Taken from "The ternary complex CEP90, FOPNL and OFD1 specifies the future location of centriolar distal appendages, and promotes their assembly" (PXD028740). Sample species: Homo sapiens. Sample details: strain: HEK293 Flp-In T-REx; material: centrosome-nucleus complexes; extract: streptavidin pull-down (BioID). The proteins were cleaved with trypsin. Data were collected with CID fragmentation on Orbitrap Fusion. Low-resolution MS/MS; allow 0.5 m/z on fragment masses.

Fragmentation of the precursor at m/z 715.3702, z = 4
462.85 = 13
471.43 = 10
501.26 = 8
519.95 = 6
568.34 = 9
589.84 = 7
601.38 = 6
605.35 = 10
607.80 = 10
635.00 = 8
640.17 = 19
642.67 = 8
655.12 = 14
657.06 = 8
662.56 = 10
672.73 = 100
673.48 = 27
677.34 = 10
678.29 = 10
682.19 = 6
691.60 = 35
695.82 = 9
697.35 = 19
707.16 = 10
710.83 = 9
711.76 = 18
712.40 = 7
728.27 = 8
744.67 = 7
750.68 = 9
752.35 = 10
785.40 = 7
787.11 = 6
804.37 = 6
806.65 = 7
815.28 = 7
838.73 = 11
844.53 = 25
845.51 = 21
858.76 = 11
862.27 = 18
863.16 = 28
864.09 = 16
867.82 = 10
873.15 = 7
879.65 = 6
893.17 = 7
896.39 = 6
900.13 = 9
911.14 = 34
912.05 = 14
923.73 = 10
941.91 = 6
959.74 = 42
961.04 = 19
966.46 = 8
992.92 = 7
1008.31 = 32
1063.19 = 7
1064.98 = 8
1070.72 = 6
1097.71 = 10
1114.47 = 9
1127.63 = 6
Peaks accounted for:
1127.63	y9+
911.14	y16++
959.74	y17++ +P
640.17	y17+++
1008.31	y18++ +P
672.73	y18+++
844.53	b8+
471.43	b9++ +P
519.95	b10++ +P
568.34	b11++ +P
Rank 1: KPPPAPQQPPPPPAPHPQQHPQQHPQ, very low
Observed mass: 2857.452 Da